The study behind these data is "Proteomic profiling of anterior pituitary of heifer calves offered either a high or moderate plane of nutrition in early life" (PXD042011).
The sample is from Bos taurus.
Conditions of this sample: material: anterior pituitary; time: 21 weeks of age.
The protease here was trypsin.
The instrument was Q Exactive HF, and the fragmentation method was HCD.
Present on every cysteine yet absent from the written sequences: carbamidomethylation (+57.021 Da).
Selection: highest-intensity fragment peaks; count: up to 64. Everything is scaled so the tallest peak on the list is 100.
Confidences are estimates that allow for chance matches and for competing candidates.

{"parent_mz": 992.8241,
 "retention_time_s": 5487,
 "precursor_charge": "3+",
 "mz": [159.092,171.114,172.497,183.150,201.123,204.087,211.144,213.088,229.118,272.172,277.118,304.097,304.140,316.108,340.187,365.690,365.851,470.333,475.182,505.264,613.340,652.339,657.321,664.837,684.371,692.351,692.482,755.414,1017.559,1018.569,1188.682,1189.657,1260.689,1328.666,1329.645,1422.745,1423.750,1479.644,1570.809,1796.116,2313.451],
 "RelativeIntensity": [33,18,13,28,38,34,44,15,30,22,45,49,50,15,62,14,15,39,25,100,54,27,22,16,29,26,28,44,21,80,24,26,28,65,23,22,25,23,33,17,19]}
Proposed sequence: ASQQELLSLDEAVYTPDFDVAAPQVNR
Confidence in the match: 60%
Annotated peaks:
y12	1328.666
y5	613.340
y7	755.414
y6	684.371
b6	657.321
y12^2+	664.837